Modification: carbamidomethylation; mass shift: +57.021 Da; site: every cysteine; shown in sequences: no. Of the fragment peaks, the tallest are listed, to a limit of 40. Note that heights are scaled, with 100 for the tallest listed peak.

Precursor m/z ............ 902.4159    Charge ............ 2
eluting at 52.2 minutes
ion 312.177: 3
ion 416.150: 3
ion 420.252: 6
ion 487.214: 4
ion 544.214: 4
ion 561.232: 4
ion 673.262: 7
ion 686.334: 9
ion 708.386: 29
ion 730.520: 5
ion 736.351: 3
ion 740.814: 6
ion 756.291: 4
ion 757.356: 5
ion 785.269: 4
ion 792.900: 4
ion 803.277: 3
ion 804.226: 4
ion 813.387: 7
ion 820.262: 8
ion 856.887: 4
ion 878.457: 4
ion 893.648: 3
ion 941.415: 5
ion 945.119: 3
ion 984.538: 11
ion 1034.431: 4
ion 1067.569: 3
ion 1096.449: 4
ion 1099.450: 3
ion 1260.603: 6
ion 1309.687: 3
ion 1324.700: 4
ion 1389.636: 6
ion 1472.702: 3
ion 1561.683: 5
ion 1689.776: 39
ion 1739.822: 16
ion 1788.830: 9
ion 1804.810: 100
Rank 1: GGPGM[Oxidation]QEM[Oxidation]LYPTSYIK
Estimated probability: 90%
Elemental formula: C79H122N18O26S2; Monoisotopic mass: 1802.8219 Da; Explained intensity: 34%; Cleavages seen: 6 of 15; Residues the ladder does not order: P3-M5, L9-Y10, P11-K16
What each peak is:
ion 312.177: 3 "none"
ion 416.150: 3 "b(5)"
ion 420.252: 6 "none"
ion 487.214: 4 "none"
ion 544.214: 4 "b(6)"
ion 561.232: 4 "none"
ion 673.262: 7 "b(7)"
ion 686.334: 9 "y(11)-NH3(2+)"
ion 708.386: 29 "y(6)"
ion 730.520: 5 "none"
ion 736.351: 3 "none"
ion 740.814: 6 "none"
ion 756.291: 4 "b(8)-CH4SO"
ion 757.356: 5 "none"
ion 785.269: 4 "none"
ion 792.900: 4 "none"
ion 803.277: 3 "b(8)-NH3"
ion 804.226: 4 "none"
ion 813.387: 7 "none"
ion 820.262: 8 "none"
ion 856.887: 4 "none"
ion 878.457: 4 "none"
ion 893.648: 3 "none"
ion 941.415: 5 "none"
ion 945.119: 3 "none"
ion 984.538: 11 "y(8)"
ion 1034.431: 4 "none"
ion 1067.569: 3 "y(9)-CH4SO"
ion 1096.449: 4 "b(10)"
ion 1099.450: 3 "none"
ion 1260.603: 6 "y(10)"
ion 1309.687: 3 "none"
ion 1324.700: 4 "none"
ion 1389.636: 6 "none"
ion 1472.702: 3 "none"
ion 1561.683: 5 "none"
ion 1689.776: 39 "y(14)"
ion 1739.822: 16 "none"
ion 1788.830: 9 "none"
ion 1804.810: 100 "none"

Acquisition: Protease used: trypsin. Instrument of acquisition: timsTOF Pro.